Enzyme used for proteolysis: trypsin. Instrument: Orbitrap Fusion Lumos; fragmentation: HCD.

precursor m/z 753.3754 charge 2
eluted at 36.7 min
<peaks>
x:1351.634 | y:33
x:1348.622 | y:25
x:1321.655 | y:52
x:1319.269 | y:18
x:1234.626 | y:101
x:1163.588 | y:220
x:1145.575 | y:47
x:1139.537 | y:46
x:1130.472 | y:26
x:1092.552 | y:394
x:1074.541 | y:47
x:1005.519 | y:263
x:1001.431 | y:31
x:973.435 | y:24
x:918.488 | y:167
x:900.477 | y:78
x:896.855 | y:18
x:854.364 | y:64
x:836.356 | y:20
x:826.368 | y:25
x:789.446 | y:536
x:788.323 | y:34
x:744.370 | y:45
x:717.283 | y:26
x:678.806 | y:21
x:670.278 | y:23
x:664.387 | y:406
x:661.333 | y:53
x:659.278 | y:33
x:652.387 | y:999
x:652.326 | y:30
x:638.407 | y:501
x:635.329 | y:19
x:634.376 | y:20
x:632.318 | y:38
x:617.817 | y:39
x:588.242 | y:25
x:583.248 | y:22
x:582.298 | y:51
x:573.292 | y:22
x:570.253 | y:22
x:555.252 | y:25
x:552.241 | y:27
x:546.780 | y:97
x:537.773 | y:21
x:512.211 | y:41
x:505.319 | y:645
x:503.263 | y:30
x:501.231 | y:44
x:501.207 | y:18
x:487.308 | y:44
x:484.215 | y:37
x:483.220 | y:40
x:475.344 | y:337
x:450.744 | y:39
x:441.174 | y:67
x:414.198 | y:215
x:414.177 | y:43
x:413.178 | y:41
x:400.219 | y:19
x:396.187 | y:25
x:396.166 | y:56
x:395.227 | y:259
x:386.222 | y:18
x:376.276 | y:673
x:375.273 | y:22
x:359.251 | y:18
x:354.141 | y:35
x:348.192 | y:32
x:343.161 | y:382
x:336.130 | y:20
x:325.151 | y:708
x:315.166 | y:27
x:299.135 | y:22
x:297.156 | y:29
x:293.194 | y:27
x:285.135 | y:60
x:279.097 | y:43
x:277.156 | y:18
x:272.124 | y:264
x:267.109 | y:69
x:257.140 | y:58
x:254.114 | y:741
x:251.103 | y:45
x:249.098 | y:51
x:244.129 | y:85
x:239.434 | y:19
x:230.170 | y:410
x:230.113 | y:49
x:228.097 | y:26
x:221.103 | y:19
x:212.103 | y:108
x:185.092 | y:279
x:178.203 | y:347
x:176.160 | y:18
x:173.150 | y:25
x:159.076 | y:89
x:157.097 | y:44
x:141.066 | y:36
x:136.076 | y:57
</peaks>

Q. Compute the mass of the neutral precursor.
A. 1504.736 Da; that is (m/z − 1.00728) times 2.

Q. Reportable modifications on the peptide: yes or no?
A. Yes. Modification entry: acetylation on the N-terminus and a TMT 6/10/11-plex tag on K12.

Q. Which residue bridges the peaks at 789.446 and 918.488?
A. The spacing comes out at 129.042. That corresponds to glutamate (E), residue mass 129.043.

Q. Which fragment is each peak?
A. y1 (376.276) | y2 (505.319) | y3 (652.387) | y4 (789.446) | y5 (918.488) | y6 (1005.519) | y6(2+) (503.263) | y7 (1092.552) | y7(2+) (546.780) | y8 (1163.588) | y8(2+) (582.298) | y9 (1234.626) | y9(2+) (617.817) | y10 (1321.655) | y10(2+) (661.333) | b2 (185.092) | b3 (272.124) | b4 (343.161) | b5 (414.198) | b6 (501.231) | b9 (854.364) | b10 (1001.431) | b11 (1130.472) | y1-NH3 (359.251) | y2-H2O (487.308) | y3-H2O (634.376) | y5-H2O (900.477) | y7-H2O (1074.541) | y7-H2O(2+) (537.773) | y8-H2O (1145.575) | y8-H2O(2+) (573.292) | y10-H2O(2+) (652.326) | b3-H2O (254.114) | b4-H2O (325.151) | b5-H2O (396.187) | b6-H2O (483.220) | b7-H2O (570.253) | b9-H2O (836.356) | a2 (157.097) | a3 (244.129) | a4 (315.166) | a9 (826.368) | a10 (973.435) | parent-H2O(2+) (744.370) | internal AS-H2O (141.066) | internal AS (159.076) | internal ASA-H2O (212.103) | internal ASA (230.113) | internal EH-H2O (249.098) | internal HF-CO (257.140) | internal EH (267.109) | internal HF (285.135) | internal SEH-H2O (336.130) | internal SEH (354.141) | internal EHF-H2O (396.166) | internal EHF (414.177) | internal SSEH (441.174) | internal SEHF (501.207) | cleaved tag (230.170)

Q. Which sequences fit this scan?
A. [Acetyl]-AASAASSEHFEK[TMT6plex]
Confidence: 99%

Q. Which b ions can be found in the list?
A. b2, b3, b4, b5, b6, b9, b10 and b11.

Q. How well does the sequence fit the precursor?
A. The calculated m/z equals 753.3753; accordingly, the error equals +0.1 ppm.

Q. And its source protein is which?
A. Vesicle transport through interaction with t-SNAREs homolog 1B (Vti1b, O88384), residues 2 to 13.

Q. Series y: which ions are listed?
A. y1, y2, y3, y4, y5, y6, y7, y8, y9 and y10.